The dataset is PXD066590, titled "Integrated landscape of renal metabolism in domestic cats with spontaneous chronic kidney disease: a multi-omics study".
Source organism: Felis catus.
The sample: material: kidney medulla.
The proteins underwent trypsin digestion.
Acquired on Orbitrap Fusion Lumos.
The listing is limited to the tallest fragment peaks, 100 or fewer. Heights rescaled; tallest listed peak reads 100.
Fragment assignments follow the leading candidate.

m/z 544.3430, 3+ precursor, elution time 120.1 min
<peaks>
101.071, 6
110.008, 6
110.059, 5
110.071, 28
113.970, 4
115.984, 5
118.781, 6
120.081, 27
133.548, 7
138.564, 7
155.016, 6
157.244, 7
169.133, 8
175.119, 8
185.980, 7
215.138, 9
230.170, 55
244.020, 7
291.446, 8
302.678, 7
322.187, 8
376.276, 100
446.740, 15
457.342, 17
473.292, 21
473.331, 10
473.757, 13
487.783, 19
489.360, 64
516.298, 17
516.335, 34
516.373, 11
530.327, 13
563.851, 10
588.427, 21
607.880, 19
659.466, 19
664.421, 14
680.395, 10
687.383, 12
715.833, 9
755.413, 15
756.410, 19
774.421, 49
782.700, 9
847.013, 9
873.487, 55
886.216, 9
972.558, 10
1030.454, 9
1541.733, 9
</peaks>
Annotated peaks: y1 376.276, y2 489.360, y3 588.427, y4 659.466, b4 687.383, b5 774.421, b6 873.487, b7 972.558, b5-H2O 756.410, imm Q 101.071, whole tag 230.170
Call: [TMT6plex]-IQTDSVVAVLK[TMT6plex]
ID confidence: firm
Monoisotopic mass: 1630.0071 Da
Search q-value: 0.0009
Order not fixed by the main ion series: I1-D4